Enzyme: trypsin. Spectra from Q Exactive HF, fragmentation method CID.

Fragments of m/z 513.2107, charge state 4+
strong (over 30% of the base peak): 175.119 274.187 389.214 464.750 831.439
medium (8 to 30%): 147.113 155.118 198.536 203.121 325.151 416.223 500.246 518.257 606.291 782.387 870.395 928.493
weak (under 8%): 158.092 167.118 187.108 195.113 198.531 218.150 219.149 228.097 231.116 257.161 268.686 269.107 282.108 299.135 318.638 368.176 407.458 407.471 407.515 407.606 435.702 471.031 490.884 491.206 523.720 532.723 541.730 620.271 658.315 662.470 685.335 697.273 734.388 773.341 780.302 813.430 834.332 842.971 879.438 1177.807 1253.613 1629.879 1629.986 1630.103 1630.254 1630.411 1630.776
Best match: VMHTQC[+57.0215]HSTPDS[+79.9663]AEDVR, 98%
Elemental formula: C78H125N26O33PS2 | Calculated mass: 2048.8081 Da | Precursor mass error: +2.7 ppm | Share of listed intensity explained: 43% | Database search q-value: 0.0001 | Neutral mass: 2048.814 Da | Order not fixed by the main ion series: V1-M2, T4-S8, P10-A13
Fragment matches:
m/z 175.12: y1 +R
m/z 274.19: y2 +V
m/z 389.21: y3 +D
m/z 195.11: y3++
m/z 518.26: y4 +E
m/z 231.12: b2 +VM
m/z 368.18: b3 +H
m/z 491.21: b8++
m/z 541.73: b9++ +T
m/z 158.09: y1-NH3
m/z 257.16: y2-NH3
m/z 500.25: y4-H2O
m/z 658.32: y6-H3PO4
m/z 773.34: y7-H3PO4
m/z 870.40: y8-H3PO4
m/z 435.70: y8-H3PO4++
m/z 532.72: b9-H2O++
m/z 203.12: a2
m/z 269.11: internal MH